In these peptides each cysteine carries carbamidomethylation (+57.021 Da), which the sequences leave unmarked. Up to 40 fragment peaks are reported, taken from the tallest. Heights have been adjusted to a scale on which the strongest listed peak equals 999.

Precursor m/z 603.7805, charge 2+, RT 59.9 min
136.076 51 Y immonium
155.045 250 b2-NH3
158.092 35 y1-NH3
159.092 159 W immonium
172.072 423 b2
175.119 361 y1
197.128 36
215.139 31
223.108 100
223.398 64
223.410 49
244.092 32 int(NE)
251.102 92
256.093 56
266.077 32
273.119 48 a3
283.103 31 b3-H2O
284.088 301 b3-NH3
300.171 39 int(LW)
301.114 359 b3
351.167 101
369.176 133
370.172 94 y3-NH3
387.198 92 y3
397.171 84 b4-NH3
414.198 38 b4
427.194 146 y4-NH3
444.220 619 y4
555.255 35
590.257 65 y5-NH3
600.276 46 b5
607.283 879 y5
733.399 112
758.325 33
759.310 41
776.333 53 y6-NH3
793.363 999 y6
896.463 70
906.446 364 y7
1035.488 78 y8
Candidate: GNELWYGPDR
Probability correct: 99%
Molecular formula: C54H75N15O17
Theoretical neutral mass: 1205.5465 Da
Precursor mass error: -0.1 ppm
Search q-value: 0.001
Observed mass: 1205.546 Da
Peptide ends: one end was not made by the enzyme

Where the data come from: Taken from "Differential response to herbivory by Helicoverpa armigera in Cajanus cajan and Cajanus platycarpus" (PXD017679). The sample derives from Cajanus cajan. Sample details: material: leaf. Protease used: trypsin. Mass spectrometer: Q Exactive HF.